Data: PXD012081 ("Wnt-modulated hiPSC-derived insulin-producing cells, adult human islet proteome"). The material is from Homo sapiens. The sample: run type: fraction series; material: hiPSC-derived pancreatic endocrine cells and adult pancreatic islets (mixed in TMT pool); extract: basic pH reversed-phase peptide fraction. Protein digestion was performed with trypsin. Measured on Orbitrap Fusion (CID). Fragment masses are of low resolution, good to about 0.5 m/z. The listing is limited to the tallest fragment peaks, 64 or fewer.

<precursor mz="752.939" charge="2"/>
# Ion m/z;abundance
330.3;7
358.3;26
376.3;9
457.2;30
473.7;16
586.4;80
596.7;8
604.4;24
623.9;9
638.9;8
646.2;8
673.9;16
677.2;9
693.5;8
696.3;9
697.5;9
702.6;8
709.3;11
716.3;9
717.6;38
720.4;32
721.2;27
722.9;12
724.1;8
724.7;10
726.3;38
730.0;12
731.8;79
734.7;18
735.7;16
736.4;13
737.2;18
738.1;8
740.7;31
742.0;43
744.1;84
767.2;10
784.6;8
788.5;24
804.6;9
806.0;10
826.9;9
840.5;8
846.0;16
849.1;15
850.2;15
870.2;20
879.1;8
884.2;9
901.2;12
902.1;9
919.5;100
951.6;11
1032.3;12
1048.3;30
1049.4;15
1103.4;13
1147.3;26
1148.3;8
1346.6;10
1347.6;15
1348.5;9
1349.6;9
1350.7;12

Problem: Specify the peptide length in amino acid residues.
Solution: Length: 11 residues.

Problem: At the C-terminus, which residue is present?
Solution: Arginine, R.

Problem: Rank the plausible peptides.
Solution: {"[TMT6plex]-QVFISDIALNR": "secure, 99%"}

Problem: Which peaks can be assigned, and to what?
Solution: 330.3 a1, 358.3 b1, 457.2 b2, 586.4 y5, 604.4 b3, 717.6 b4, 744.1 prec-H2O++, 788.5 y7, 804.6 b5, 919.5 b6, 1048.3 y9, 1049.4 y9 iso1

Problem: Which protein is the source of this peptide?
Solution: Inhibitor of Bruton tyrosine kinase (IBTK, Q9P2D0), residues 437 to 447.

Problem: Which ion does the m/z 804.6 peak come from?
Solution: Ion: b5. m/z: 804.6. Corresponds to the first 5 residues (QVFIS), charge 1+.

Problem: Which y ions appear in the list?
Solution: y5, y7 and y9.

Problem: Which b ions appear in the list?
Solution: b1, b2, b3, b4, b5 and b6.